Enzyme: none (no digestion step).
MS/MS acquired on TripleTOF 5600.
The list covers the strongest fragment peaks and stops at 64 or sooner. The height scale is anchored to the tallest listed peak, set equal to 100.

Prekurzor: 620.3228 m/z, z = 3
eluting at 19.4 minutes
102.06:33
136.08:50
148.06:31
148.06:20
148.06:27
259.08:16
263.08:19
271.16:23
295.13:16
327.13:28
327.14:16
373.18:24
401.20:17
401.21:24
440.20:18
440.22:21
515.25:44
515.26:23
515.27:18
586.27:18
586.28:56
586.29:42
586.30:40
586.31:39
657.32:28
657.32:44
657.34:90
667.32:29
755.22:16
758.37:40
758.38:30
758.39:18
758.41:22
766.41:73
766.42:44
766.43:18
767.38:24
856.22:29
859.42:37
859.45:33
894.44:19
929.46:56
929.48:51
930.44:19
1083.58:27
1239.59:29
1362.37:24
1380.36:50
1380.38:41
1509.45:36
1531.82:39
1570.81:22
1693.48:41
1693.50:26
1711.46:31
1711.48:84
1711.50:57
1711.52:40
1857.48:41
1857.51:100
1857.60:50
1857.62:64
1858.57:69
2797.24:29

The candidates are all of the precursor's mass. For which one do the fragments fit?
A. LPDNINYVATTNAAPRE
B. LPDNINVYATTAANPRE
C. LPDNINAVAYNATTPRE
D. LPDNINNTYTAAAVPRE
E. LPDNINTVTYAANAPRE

Choice B (LPDNINVYATTAANPRE). Matched b and y ions stand at 9 for A, 11 for B, 4 for C, 4 for D and 6 for E.

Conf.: highly likely
Peak labels:
| m/z | ion |
|---|---|
| 136.08 | imm(Y) |
| 148.06 | y1 |
| 327.13 | internal PDN |
| 401.21 | y3 |
| 440.22 | b4 |
| 515.26 | y4 |
| 586.29 | y5 |
| 657.34 | y6 |
| 758.38 | y7 |
| 766.41 | b7 |
| 767.38 | y14^2+ |
| 859.42 | y8 |
| 929.48 | b8 |